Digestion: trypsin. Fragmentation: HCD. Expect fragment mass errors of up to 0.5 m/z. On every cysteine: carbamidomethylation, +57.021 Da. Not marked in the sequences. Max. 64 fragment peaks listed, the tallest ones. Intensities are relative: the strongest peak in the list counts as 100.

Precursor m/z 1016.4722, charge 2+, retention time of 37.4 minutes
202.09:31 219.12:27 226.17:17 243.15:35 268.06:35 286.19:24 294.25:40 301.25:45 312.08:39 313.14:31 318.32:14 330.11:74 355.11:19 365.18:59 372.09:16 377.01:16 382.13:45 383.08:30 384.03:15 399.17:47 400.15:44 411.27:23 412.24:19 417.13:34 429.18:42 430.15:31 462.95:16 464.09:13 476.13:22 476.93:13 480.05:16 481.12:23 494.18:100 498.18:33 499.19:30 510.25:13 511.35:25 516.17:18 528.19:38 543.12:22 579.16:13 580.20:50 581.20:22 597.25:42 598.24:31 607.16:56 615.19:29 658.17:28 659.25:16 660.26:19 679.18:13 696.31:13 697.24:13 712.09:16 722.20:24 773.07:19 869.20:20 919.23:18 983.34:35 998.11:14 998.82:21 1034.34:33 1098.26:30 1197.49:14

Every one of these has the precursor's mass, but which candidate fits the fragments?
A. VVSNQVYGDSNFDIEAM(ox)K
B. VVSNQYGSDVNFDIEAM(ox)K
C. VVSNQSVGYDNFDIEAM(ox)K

C.

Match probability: 0.99
Ion assignments: 294.25 -> y2 +M(ox)K, 365.18 -> y3 +A, 494.18 -> y4 +E, 607.16 -> y5 +I, 722.20 -> y6 +D, 869.20 -> y7 +F, 983.34 -> y8 +N, 1098.26 -> y9 +D, 286.19 -> b3 +VVS, 528.19 -> b5 +NQ, 615.19 -> b6 +S, 476.13 -> y4-H2O, 268.06 -> b3-H2O, 382.13 -> b4-H2O, 510.25 -> b5-H2O, 511.35 -> b5-NH3, 597.25 -> b6-H2O, 696.31 -> b7-H2O, 372.09 -> a4